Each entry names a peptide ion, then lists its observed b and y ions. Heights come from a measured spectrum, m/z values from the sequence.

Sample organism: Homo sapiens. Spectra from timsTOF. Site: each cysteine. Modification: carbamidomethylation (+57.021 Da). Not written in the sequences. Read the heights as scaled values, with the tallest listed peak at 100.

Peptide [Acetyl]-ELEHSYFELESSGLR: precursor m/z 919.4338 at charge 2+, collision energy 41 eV
m/z 551.246: 65.0 = b(4)
m/z 638.278: 36.6 = b(5)
m/z 648.331: 100.0 = y(6)
m/z 1200.589: 40.6 = y(10)
m/z 1287.622: 33.3 = y(11)
m/z 1424.680: 35.8 = y(12)
m/z 1663.749: 26.8 = b(14)

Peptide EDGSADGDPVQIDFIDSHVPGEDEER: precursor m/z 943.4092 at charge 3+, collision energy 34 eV
m/z 302.098: 56.9 = b(3)
m/z 575.194: 27.7 = b(6)
m/z 577.757: 53.9 = y(10)²⁺
m/z 691.813: 43.1 = y(12)²⁺
m/z 747.243: 100.0 = b(8)
m/z 831.348: 76.9 = y(7)
m/z 943.432: 42.3 = y(16)²⁺
m/z 1041.492: 56.2 = y(18)²⁺
m/z 1099.006: 60.8 = y(19)²⁺
m/z 1127.517: 63.9 = y(20)²⁺
m/z 1185.030: 32.3 = y(21)²⁺
m/z 1220.549: 60.8 = y(22)²⁺
m/z 1644.714: 54.6 = y(14)

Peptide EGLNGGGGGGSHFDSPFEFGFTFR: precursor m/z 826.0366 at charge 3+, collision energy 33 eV
m/z 300.155: 71.2 = b(3)
m/z 414.198: 43.7 = b(4)
m/z 423.235: 35.9 = y(3)
m/z 452.222: 57.5 = y(7)²⁺
m/z 471.220: 58.7 = b(5)
m/z 525.756: 76.0 = y(8)²⁺
m/z 528.241: 75.4 = b(6)
m/z 564.247: 73.6 = b(13)²⁺
m/z 570.303: 31.1 = y(4)
m/z 574.282: 49.7 = y(9)²⁺
m/z 585.263: 25.1 = b(7)
m/z 617.798: 100.0 = y(10)²⁺
m/z 621.760: 50.3 = b(14)²⁺
m/z 627.325: 36.5 = y(5)
m/z 642.284: 42.5 = b(8)
m/z 774.393: 24.5 = y(6)
m/z 851.858: 69.5 = b(18)²⁺
m/z 860.891: 44.9 = y(14)²⁺
m/z 889.402: 43.7 = y(15)²⁺
m/z 903.436: 22.2 = y(7)
m/z 917.913: 25.1 = y(16)²⁺
m/z 925.392: 57.5 = b(19)²⁺
m/z 946.424: 71.9 = y(17)²⁺
m/z 974.934: 38.9 = y(18)²⁺
m/z 980.418: 56.9 = b(12)
m/z 1003.445: 55.7 = y(19)²⁺
m/z 1031.956: 55.1 = y(20)²⁺
m/z 1050.504: 40.1 = y(8)
m/z 1088.977: 19.8 = y(21)²⁺
m/z 1147.557: 48.5 = y(9)
m/z 1151.495: 47.3 = b(23)²⁺
m/z 1234.589: 37.1 = y(10)
m/z 1329.545: 51.5 = b(15)
m/z 1496.684: 43.1 = y(12)

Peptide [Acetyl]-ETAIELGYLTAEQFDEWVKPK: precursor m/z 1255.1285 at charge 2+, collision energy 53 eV
m/z 244.166: 60.9 = y(2)
m/z 344.145: 53.9 = b(3)
m/z 457.229: 100.0 = b(4)
m/z 586.272: 76.5 = b(5)
m/z 657.408: 55.7 = y(5)
m/z 699.356: 33.0 = b(6)
m/z 756.377: 47.8 = b(7)
m/z 786.451: 74.8 = y(6)
m/z 901.478: 23.5 = y(7)
m/z 919.441: 56.5 = b(8)
m/z 1032.525: 82.6 = b(9)
m/z 1048.546: 25.2 = y(8)
m/z 1305.647: 27.0 = y(10)

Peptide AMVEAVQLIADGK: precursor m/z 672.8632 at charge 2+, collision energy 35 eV
m/z 203.085: 15.0 = b(2)
m/z 302.153: 16.2 = b(3)
m/z 390.198: 32.4 = y(4)
m/z 502.233: 25.9 = b(5)
m/z 503.282: 100.0 = y(5)
m/z 601.301: 27.9 = b(6)
m/z 616.366: 22.7 = y(6)
m/z 729.360: 37.3 = b(7)
m/z 744.425: 30.4 = y(7)
m/z 842.444: 18.6 = b(8)
m/z 843.493: 55.5 = y(8)
m/z 914.531: 86.2 = y(9)
m/z 1026.565: 17.8 = b(10)
m/z 1043.573: 84.6 = y(10)
m/z 1142.642: 21.1 = y(11)

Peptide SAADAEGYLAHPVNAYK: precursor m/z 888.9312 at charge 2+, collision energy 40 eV
m/z 495.256: 26.8 = y(4)
m/z 691.377: 33.6 = y(6)
m/z 828.436: 100.0 = y(7)
m/z 949.426: 12.3 = b(10)
m/z 1232.642: 20.0 = y(11)
m/z 1361.685: 13.2 = y(12)

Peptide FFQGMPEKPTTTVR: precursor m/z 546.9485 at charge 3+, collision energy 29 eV
m/z 295.144: 7.0 = b(2)
m/z 337.695: 25.0 = y(6)²⁺
m/z 375.235: 7.7 = y(3)
m/z 401.743: 34.7 = y(7)²⁺
m/z 423.203: 24.8 = b(3)
m/z 466.264: 21.1 = y(8)²⁺
m/z 476.283: 18.3 = y(4)
m/z 480.224: 10.5 = b(4)
m/z 514.790: 100.0 = y(9)²⁺
m/z 577.330: 13.8 = y(5)
m/z 580.311: 17.2 = y(10)²⁺
m/z 608.821: 33.0 = y(11)²⁺
m/z 611.265: 14.9 = b(5)
m/z 672.851: 74.3 = y(12)²⁺
m/z 674.383: 90.8 = y(6)
m/z 708.317: 9.5 = b(6)
m/z 746.385: 43.3 = y(13)²⁺
m/z 802.478: 23.1 = y(7)
m/z 931.521: 22.9 = y(8)
m/z 1028.573: 58.2 = y(9)
m/z 1216.635: 9.9 = y(11)

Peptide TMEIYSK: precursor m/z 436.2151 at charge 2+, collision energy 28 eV
m/z 233.095: 24.9 = b(2)
m/z 234.145: 13.2 = y(2)
m/z 362.138: 40.4 = b(3)
m/z 397.208: 66.9 = y(3)
m/z 475.222: 24.9 = b(4)
m/z 510.292: 60.9 = y(4)
m/z 639.335: 100.0 = y(5)
m/z 770.375: 37.5 = y(6)

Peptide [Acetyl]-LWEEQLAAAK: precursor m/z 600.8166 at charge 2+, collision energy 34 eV
m/z 471.224: 50.0 = b(3)
m/z 473.308: 60.4 = y(5)
m/z 730.409: 39.6 = y(7)
m/z 859.452: 100.0 = y(8)
m/z 983.483: 47.9 = b(8)
m/z 1045.531: 41.7 = y(9)

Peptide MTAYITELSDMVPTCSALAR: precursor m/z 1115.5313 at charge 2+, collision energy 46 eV
m/z 233.095: 5.8 = b(2)
m/z 304.133: 22.8 = b(3)
m/z 359.240: 14.5 = y(3)
m/z 430.277: 16.2 = y(4)
m/z 467.196: 17.3 = b(4)
m/z 517.309: 7.2 = y(5)
m/z 580.280: 45.9 = b(5)
m/z 677.340: 9.4 = y(6)
m/z 681.328: 9.8 = b(6)
m/z 778.388: 5.1 = y(7)
m/z 810.370: 7.9 = b(7)
m/z 875.440: 100.0 = y(8)
m/z 923.454: 10.0 = b(8)
m/z 974.509: 14.9 = y(9)
m/z 1010.486: 11.7 = b(9)
m/z 1105.549: 9.2 = y(10)
m/z 1125.513: 10.2 = b(10)
m/z 1220.576: 33.5 = y(11)
m/z 1256.554: 17.7 = b(11)
m/z 1307.608: 23.5 = y(12)
m/z 1355.622: 10.2 = b(12)
m/z 1420.692: 11.3 = y(13)
m/z 1452.675: 9.4 = b(13)
m/z 1549.735: 10.5 = y(14)
m/z 1650.783: 8.3 = y(15)

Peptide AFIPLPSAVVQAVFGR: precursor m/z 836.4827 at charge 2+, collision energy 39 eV
m/z 219.113: 14.8 = b(2)
m/z 232.140: 39.4 = y(2)
m/z 332.197: 48.7 = b(3)
m/z 429.250: 100.0 = b(4)
m/z 478.277: 29.2 = y(4)
m/z 542.334: 43.7 = b(5)
m/z 549.314: 27.5 = y(5)
m/z 639.386: 32.6 = b(6)
m/z 677.373: 26.7 = y(6)
m/z 776.441: 15.7 = y(7)
m/z 797.456: 51.3 = b(8)
m/z 875.510: 24.2 = y(8)
m/z 896.524: 21.2 = b(9)
m/z 946.547: 19.5 = y(9)
m/z 995.592: 36.0 = b(10)
m/z 1033.579: 37.3 = y(10)
m/z 1130.632: 26.3 = y(11)
m/z 1243.716: 35.6 = y(12)
m/z 1340.769: 33.1 = y(13)